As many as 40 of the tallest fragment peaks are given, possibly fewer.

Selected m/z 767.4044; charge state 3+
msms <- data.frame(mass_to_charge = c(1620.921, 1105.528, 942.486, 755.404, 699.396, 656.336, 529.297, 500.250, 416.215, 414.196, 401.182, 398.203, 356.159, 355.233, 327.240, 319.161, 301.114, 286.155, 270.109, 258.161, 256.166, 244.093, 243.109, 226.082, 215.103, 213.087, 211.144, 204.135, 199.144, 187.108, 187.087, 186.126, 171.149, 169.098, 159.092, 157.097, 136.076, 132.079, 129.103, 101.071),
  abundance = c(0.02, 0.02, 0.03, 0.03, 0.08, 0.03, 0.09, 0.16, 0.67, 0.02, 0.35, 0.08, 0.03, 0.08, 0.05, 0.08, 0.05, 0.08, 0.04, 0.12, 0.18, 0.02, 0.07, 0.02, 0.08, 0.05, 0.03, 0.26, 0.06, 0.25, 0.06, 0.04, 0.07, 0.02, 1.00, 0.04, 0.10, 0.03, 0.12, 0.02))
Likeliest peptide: DVWVVGVVVNQYNEGLLPDGK, 99%
Elemental formula: C105H162N26O32
Calculated monoisotopic mass: 2299.1848 Da
Precursor mass error: +2.8 ppm
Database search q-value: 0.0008
Protein match: ABC transporter substrate-binding protein PnrA-like domain-containing protein (HMPREF9195_00118, A0AA87THL6)
Location: 261-281
Residues whose order the peaks leave open: D1-V2, V5-G6, V8-Y12, N13-E14, G15-L16, G20-K21
Ions assigned: 159.092 (Imm-W), 416.215 (y4+), 401.182 (b3+), 204.135 (y2+), 187.108 (a2+), 256.166 (int(VVG)), 500.250 (b4+), 129.103 (y1-H2O+), 258.161 (int(VW-CO)), 136.076 (Imm-Y), 529.297 (y5+), 699.396 (y7+), 215.103 (b2+), 319.161 (y3+), 355.233 (int(VVGV)), 398.203 (y4-H2O+), 286.155 (int(VW)), 243.109 (int(NQ)), 171.149 (int(VV-CO)), 199.144 (int(VV)), 301.114 (int(NEG)), 213.087 (int(PD)), 157.097 (int(VG)), 270.109 (int(PDG)), 656.336 (b6+), 755.404 (b7+), 211.144 (int(LP)), 942.486 (y9+), 244.093 (int(NE)), 414.196 (int(NEGL)), 226.082 (int(NE-H2O)), 101.071 (Imm-Q)

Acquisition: Conditions of this sample: material: cell pellet. Enzyme used for proteolysis: trypsin. MS/MS acquired on Q Exactive.